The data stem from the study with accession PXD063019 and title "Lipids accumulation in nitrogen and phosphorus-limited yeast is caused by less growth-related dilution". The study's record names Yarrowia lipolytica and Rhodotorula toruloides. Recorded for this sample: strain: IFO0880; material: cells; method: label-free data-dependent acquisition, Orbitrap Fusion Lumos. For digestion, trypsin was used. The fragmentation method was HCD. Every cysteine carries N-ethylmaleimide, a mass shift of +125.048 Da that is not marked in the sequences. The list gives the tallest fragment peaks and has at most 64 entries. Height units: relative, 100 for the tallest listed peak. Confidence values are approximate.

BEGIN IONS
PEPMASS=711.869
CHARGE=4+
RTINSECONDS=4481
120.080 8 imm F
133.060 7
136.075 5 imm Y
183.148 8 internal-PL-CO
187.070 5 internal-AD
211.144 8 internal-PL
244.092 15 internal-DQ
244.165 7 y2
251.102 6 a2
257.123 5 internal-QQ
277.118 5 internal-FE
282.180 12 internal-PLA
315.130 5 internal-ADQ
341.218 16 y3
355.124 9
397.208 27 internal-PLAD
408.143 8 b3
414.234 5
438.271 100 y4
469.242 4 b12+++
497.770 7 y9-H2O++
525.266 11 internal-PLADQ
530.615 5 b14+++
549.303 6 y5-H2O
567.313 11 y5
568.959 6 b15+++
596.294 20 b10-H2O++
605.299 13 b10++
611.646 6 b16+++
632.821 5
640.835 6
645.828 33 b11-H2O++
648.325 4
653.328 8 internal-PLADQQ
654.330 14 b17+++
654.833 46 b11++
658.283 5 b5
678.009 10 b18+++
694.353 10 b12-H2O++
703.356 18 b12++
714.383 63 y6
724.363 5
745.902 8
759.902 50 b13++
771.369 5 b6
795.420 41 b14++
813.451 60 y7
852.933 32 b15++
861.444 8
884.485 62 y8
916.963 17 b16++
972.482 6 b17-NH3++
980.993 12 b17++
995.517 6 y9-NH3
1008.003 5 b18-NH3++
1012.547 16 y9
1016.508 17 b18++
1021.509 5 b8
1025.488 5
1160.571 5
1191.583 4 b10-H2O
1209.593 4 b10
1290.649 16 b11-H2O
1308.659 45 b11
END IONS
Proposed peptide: DYEIHILHSTVPLADQQAVFEPPPK (confidence 99%)
Mods: none | Molecular formula: C131H198N32O39 | Calculated mass: 2843.4494 Da | Share of listed intensity explained: 93% | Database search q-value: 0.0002 | Precursor neutral mass: 2843.447 Da